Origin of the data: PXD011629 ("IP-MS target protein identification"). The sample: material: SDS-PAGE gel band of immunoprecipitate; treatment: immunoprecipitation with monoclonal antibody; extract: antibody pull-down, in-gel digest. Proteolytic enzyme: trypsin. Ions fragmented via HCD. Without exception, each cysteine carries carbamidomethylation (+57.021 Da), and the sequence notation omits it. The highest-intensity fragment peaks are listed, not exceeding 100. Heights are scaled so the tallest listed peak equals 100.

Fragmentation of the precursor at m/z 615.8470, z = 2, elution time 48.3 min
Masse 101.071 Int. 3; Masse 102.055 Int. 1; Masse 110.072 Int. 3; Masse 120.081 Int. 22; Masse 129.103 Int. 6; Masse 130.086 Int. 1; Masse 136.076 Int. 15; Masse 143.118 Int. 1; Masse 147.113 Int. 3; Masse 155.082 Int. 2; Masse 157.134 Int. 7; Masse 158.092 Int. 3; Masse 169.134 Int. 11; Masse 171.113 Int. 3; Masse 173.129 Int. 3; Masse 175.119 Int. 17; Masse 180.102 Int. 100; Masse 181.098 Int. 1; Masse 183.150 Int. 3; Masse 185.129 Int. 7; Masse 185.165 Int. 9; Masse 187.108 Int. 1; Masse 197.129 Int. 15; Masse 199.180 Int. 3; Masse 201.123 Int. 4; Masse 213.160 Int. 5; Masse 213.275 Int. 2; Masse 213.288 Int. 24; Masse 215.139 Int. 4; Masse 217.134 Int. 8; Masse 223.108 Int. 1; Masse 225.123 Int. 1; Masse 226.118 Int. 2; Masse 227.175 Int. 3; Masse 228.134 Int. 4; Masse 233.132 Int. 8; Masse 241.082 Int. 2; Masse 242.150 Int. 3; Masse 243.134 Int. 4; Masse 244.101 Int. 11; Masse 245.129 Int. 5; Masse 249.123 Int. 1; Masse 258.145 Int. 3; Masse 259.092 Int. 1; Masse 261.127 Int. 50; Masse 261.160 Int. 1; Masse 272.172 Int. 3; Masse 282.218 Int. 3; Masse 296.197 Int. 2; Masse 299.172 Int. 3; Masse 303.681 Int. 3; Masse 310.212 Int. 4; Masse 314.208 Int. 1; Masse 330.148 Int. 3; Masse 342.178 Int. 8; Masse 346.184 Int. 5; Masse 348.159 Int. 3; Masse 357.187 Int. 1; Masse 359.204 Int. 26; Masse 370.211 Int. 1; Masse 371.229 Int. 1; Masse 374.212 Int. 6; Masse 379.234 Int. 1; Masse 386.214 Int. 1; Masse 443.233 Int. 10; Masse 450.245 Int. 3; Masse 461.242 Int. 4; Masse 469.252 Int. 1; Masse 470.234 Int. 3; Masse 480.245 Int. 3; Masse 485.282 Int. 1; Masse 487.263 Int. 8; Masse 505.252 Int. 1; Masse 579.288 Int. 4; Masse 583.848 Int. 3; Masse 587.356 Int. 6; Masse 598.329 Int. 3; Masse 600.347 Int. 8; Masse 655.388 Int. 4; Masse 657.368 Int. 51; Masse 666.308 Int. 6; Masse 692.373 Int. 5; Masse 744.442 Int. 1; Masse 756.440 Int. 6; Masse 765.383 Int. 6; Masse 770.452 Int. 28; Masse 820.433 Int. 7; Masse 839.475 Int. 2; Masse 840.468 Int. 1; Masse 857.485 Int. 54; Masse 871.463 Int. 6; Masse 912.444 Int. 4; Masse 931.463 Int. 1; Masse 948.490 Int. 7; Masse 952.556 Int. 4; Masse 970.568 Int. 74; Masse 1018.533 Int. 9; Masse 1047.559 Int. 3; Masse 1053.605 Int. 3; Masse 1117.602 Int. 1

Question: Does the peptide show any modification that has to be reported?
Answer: Yes, as follows: oxidation on M2.

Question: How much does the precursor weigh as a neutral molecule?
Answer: Computed: 1229.679 Da. Method: (m/z − 1.00728) × 2.

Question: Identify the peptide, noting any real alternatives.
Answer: LM[Oxidation]LSLGLQPSR
Match confidence: 99%

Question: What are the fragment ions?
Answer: imm Q at 101.07, int LG-CO at 143.12, y1-NH3 at 158.09, int LG at 171.11, int LS-CO at 173.13, y1 at 175.12, b2-CH4SO at 197.13, int LS at 201.12, int QP at 226.12, a2 at 233.13, int LQ at 242.15, int SLG at 258.15, b2 at 261.13, int LSL-H2O at 296.20, int GLQ at 299.17, b3-CH4SO at 310.21, int LSL at 314.21, int M[Oxidation]LS-H2O at 330.15, y3-NH3 at 342.18, int M[Oxidation]LS at 348.16, y3 at 359.20, int LSLG at 371.23, b3 at 374.21, b4-H2O at 443.23, b4 at 461.24, y4-H2O at 469.25, y4-NH3 at 470.23, y4 at 487.26, parent-CH4SO++ at 583.85, y5 at 600.35, y6 at 657.37, y7 at 770.45, y8-H2O at 839.48, y8 at 857.49, y9-H2O at 952.56, y9 at 970.57, y10-CH4SO at 1053.61, y10 at 1117.60
Looks chimeric with: YGPFVADFADK [z=2] - y1 at 147.11, y4 at 480.25, y6 at 666.31, y7 at 765.38, y8 at 912.44